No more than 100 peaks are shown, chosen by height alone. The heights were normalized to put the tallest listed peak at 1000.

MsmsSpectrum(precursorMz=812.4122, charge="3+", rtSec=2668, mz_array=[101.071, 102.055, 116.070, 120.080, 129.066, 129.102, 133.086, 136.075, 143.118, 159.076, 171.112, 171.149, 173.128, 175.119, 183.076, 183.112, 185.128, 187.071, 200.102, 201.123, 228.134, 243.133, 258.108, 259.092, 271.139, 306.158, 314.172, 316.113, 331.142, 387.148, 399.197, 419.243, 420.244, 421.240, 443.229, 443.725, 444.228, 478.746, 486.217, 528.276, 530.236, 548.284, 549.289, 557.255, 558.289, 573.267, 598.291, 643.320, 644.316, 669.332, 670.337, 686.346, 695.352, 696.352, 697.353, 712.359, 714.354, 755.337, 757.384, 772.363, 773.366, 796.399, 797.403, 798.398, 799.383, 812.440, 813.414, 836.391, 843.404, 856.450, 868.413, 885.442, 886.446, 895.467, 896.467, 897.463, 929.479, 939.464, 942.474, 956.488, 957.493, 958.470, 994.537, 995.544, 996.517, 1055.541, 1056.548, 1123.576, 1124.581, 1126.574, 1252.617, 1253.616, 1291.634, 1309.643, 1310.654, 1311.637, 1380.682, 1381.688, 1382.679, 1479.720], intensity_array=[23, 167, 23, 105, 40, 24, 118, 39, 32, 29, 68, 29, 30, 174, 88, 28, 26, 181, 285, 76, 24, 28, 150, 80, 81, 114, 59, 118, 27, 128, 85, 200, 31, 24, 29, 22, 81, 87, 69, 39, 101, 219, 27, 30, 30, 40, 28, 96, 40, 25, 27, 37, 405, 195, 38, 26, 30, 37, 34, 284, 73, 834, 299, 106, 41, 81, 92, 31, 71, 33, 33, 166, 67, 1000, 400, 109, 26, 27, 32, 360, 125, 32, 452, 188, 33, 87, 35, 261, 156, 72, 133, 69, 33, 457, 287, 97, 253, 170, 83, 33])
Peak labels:
- imm. Q, 101.07
- imm. E, 102.06
- imm. F, 120.08
- AG internal, 129.07
- AV-CO internal, 143.12
- GE-CO internal, 159.08
- AV internal, 171.11
- VT-CO internal, 173.13
- y1, 175.12
- b2-NH3, 183.08
- VT-H2O internal, 183.11
- LA internal, 185.13
- GE internal, 187.07
- b2, 200.10
- VT internal, 201.12
- VAG internal, 228.13
- IE internal, 243.13
- AGE internal, 258.11
- EE internal, 259.09
- b3, 271.14
- y2, 306.16
- ELA internal, 314.17
- GEE internal, 316.11
- AQM internal, 331.14
- AGEE internal, 387.15
- b4, 399.20
- y3, 419.24
- y3 iso1, 420.24
- AQMI internal, 444.23
- b5, 530.24
- y4, 548.28
- y4 iso1, 549.29
- b6, 643.32
- y5, 695.35
- y5 iso1, 696.35
- y5 iso2, 697.35
- b7-NH3, 755.34
- b7, 772.36
- b7 iso1, 773.37
- y6, 796.40
- y6 iso1, 797.40
- b8-NH3, 868.41
- b8, 885.44
- b8 iso1, 886.45
- y7, 895.47
- y7 iso1, 896.47
- y7 iso2, 897.46
- b9-NH3, 939.46
- b9, 956.49
- b9 iso1, 957.49
- y8, 994.54
- y8 iso1, 995.54
- b10, 1055.54
- b10 iso1, 1056.55
- y9, 1123.58
- y9 iso1, 1124.58
- y10, 1252.62
- y10 iso1, 1253.62
- y11-H2O, 1291.63
- y11, 1309.64
- y11 iso1, 1310.65
- y12, 1380.68
- y12 iso1, 1381.69
- y12 iso2, 1382.68
Candidates:
* AQAQMIELAVAGEEVVTFELMR: confident, 99%
PTMs: none
Theoretical neutral mass: 2434.2236 Da
Intensity explained: 86%
Cleavages seen: 20 of 21
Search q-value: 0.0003
Source protein: ParB family protein (VC_A1114, Q9KKJ3)
Location: 33-54
Precursor neutral mass: 2434.215 Da
Residues whose order the peaks leave open: A1-Q2

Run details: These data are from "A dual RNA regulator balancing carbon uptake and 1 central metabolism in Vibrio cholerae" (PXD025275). The origin of the sample is Vibrio cholerae O1 biovar El Tor str. N16961. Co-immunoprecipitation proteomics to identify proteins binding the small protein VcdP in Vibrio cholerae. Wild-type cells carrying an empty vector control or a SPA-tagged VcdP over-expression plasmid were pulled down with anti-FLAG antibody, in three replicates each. Anti-FLAG co-immunoprecipitation from mid-log LB cultures; SP3 cleanup, reduction, alkylation, trypsin digestion; nanoLC on Acclaim PepMap C18 (50 cm) coupled to Q Exactive Plus; Proteome Discoverer SequestHT search. Sample details: material: cell lysate immunoprecipitate; genotype: wild type with empty vector control; treatment: anti-FLAG pull-down; medium: LB; time: mid-log phase. Peptides were produced with trypsin as the protease. Fragment spectra were generated by HCD and measured on Q Exactive Plus.